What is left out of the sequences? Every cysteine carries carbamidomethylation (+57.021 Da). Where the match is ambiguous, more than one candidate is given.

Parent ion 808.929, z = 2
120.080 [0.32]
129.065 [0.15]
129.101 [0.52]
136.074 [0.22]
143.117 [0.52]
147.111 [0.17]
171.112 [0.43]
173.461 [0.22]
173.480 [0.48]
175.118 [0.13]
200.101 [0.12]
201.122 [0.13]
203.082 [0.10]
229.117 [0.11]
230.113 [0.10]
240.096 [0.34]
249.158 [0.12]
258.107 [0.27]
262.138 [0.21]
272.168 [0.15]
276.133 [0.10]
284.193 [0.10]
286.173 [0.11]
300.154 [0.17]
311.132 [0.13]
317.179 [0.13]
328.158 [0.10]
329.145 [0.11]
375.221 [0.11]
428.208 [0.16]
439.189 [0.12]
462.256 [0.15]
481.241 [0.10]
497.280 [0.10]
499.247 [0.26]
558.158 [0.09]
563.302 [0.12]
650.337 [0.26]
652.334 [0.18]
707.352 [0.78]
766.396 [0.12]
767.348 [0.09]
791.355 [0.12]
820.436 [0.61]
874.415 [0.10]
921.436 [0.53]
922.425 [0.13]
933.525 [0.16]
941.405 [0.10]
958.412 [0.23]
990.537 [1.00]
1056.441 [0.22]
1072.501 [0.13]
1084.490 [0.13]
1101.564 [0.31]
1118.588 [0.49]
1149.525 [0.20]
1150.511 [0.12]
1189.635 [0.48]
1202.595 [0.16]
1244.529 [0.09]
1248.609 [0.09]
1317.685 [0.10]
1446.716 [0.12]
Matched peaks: y(1) 147.111, y(2) 262.138, y(3) 375.221, y(4) 462.256, y(5) 563.302, y(6) 650.337, y(7) 707.352, y(8) 820.436, y(9) 933.525, y(10) 990.537, y(11) 1118.588, y(12) 1189.635, y(13) 1317.685, y(14) 1446.716, b(2) 171.112, b(3) 300.154, b(4) 428.208, b(5) 499.247, y(1)-H2O 129.101, y(11)-NH3 1101.564, b(5)-H2O 481.241, a(2) 143.117, int. QA 200.101, int. SI 201.122, int. VE 229.117, int. EQ-CO 230.113, int. EQ-H2O 240.096, int. EQ 258.107, int. GLL 284.193, int. EQA-H2O 311.132, int. QAQ 328.158, int. EQA 329.145
Candidates, best first: {"AVEQAQGLLGSTSIDK": "99%"}
Modified residues: none | Formula: C68H117N19O26 | Calculated mass: 1615.8417 Da | Bond coverage: 14 of 15 | Measured neutral mass: 1615.843 Da

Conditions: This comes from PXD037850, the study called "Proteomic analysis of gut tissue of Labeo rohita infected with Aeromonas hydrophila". The sample originates from Labeo rohita. Sample conditions: material: intestine tissue; treatment: vehicle (PBS injection); time: 48 hours post infection. Enzyme used for proteolysis: trypsin. Instrument: Orbitrap Fusion (fragmentation by HCD).